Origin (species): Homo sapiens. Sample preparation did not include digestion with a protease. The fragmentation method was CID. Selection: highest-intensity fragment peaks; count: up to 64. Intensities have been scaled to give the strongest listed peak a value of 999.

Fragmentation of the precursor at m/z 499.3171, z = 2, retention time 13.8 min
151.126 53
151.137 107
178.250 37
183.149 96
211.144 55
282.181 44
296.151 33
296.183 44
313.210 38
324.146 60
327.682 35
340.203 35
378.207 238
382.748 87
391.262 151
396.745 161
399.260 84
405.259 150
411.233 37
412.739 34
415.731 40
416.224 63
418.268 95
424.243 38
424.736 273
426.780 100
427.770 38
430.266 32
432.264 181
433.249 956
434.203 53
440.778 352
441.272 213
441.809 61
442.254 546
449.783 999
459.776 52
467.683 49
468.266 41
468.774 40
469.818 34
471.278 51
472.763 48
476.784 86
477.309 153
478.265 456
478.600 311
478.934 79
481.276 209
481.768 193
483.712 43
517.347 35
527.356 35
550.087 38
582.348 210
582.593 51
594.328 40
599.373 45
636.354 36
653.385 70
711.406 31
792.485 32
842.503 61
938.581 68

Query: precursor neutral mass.
Computed: 996.620 Da. Method: (m/z − 1.00728) × 2.

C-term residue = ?
V (valine).

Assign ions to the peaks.
y4 = 399.260, y5 +K = 527.356, b2 +RR = 313.210, b4 +TG = 471.278, b5 +K = 599.373, b7++ +PI = 405.259, b8++ +A = 440.778, b2-NH3 = 296.183, b5-NH3 = 582.348, b6-NH3++ = 340.203, b7-NH3 = 792.485, b7-NH3++ = 396.745, b8-NH3++ = 432.264

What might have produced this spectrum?
RRTGKPIAV
Confidence in the match: very high, 99%

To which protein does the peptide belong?
Cold shock domain-containing protein E1 (CSDE1, O75534), residues 77 to 85.